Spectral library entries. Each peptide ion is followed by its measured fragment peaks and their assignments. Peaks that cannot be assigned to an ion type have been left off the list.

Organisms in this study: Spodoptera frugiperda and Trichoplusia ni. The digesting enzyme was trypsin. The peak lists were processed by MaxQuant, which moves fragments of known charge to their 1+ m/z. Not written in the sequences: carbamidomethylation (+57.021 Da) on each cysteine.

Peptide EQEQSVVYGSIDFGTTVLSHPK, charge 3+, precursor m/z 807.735
peak 110.071 11.84 immonium H; peak 120.081 64.11 immonium F; peak 129.102 63.28 y1-H2O; peak 136.076 100.00 immonium Y;
peak 187.107 12.98 internal SV; peak 201.123 13.46 internal SI; peak 205.097 11.98 internal FG; peak 221.092 13.88 internal YG;
peak 229.118 14.22 internal ID; peak 240.098 79.74 b2-H2O; peak 241.081 15.47 b2-NH3; peak 244.165 47.46 y2;
peak 258.108 37.99 b2; peak 286.175 11.16 internal SVV; peak 290.113 12.99 internal YGS-H2O; peak 308.121 15.36 internal YGS;
peak 369.141 33.30 b3-H2O; peak 381.224 17.38 y3; peak 468.256 19.95 y4; peak 581.339 24.33 y5;
peak 680.407 13.12 y6; peak 781.454 15.93 y7; peak 939.527 37.45 y9; peak 1086.593 24.07 y10;
peak 1201.621 35.62 y11; peak 1458.757 20.07 y14
Confidence in the match: firm

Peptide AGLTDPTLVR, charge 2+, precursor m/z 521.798
peak 129.066 4.98 b2; peak 143.118 6.67 internal GL-CO; peak 158.092 3.56 y1-NH3; peak 171.113 8.52 internal GL;
peak 175.119 20.14 y1; peak 187.144 4.93 internal LT-CO; peak 197.129 6.81 internal LT-H2O; peak 199.108 3.55 internal PT;
peak 215.139 5.60 internal LT; peak 242.150 8.87 b3; peak 567.363 3.20 y5-H2O; peak 568.350 3.76 y5-NH3;
peak 585.372 100.00 y5; peak 700.400 11.10 y6; peak 801.449 18.70 y7
Confidence in the match: firm

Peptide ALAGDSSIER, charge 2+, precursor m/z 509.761
peak 129.066 4.87 internal AG; peak 157.134 100.00 a2; peak 158.092 2.57 y1-NH3; peak 175.119 24.35 y1;
peak 185.128 46.58 b2; peak 201.123 2.53 internal SI; peak 244.093 3.55 internal AGD; peak 256.166 2.55 b3;
peak 287.133 2.81 y2-NH3; peak 304.161 4.55 y2; peak 417.246 2.74 y3; peak 504.278 5.67 y4;
peak 573.296 2.28 y5-H2O; peak 591.310 35.94 y5; peak 706.335 9.30 y6; peak 763.357 34.42 y7;
peak 816.382 2.54 y8-H2O; peak 817.376 2.71 y8-NH3; peak 834.394 69.19 y8
Confidence in the match: firm

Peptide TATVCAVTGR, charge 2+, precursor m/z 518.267
peak 133.043 9.00 immonium C(cam); peak 143.118 12.89 internal AV-CO; peak 145.097 54.49 a2; peak 158.092 8.71 y1-NH3;
peak 171.113 6.55 internal AV; peak 173.092 44.07 b2; peak 173.129 44.21 internal TV-CO; peak 175.119 32.18 y1;
peak 183.113 18.92 internal TV-H2O; peak 201.123 18.42 internal TV; peak 232.075 8.29 internal CA; peak 232.141 6.29 y2;
peak 256.129 36.33 b3-H2O; peak 274.140 17.09 b3; peak 316.162 7.67 y3-NH3; peak 331.145 8.03 internal VCA;
peak 333.188 15.67 y3; peak 355.198 5.97 b4-H2O; peak 432.259 17.24 y4; peak 503.294 33.33 y5;
peak 646.298 5.17 y6-NH3; peak 663.324 100.00 y6; peak 762.392 31.35 y7; peak 863.440 33.62 y8
Confidence in the match: firm

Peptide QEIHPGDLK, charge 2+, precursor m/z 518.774
peak 110.072 100.00 immonium H; peak 129.102 64.84 y1-H2O; peak 130.086 40.65 y1-NH3; peak 147.113 67.87 y1;
peak 223.155 8.41 internal IH-CO; peak 230.113 13.31 a2; peak 235.119 9.63 internal HP; peak 240.098 24.79 b2-H2O;
peak 241.081 6.79 b2-NH3; peak 242.186 9.96 y2-H2O; peak 251.150 11.54 internal IH; peak 258.108 18.13 b2;
peak 260.197 72.36 y2; peak 270.108 50.88 internal PGD; peak 353.181 18.63 b3-H2O; peak 375.223 6.95 y3;
peak 383.192 16.54 internal PGDL; peak 432.245 8.81 y4; peak 490.241 20.97 b4-H2O; peak 491.225 30.88 b4-NH3;
peak 511.287 8.45 y5-H2O; peak 529.298 70.65 y5; peak 648.347 6.99 y6-H2O; peak 666.357 12.46 y6;
peak 759.340 31.54 b7-H2O; peak 760.326 26.88 b7-NH3
Confidence in the match: firm